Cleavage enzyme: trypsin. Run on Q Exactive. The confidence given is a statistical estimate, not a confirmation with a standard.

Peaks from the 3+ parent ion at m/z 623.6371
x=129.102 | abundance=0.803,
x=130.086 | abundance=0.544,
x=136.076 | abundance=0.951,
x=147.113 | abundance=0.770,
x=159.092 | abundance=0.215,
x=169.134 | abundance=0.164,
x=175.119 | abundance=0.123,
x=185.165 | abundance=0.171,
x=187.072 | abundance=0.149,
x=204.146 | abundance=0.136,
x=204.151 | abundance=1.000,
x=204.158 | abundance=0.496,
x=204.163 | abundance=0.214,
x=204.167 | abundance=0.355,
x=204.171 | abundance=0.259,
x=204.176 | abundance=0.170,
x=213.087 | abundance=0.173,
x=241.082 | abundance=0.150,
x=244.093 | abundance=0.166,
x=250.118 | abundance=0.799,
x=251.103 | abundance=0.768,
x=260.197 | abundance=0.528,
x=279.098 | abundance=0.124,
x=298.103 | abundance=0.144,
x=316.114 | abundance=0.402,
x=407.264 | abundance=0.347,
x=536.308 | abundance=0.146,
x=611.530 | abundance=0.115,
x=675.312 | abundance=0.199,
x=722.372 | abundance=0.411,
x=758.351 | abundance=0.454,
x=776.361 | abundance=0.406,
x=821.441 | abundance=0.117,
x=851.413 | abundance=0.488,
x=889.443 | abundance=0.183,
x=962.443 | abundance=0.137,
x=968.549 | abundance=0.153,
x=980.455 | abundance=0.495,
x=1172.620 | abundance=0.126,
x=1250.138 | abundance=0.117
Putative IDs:
#1 KGTMQETIEEGEEFLK: very high
Modified residues: none; Precursor mass error: +1.1 ppm; Share of listed intensity explained: 47%; Bonds covered: 9 of 15; Observed mass: 1867.889 Da; Order not shown by the fragments: K1-E6, G11-E12
Ions assigned: y1 147.113 | y2 260.197 | y3 407.264 | y4 536.308 | y6 722.372 | y7 851.413 | y8 980.455 | b6 675.312 | b7 776.361 | b8 889.443 | y1-18 129.102 | y1-17 130.086 | y8-18 962.443 | b7-18 758.351 | EEG-18 internal 298.103 | EEG internal 316.114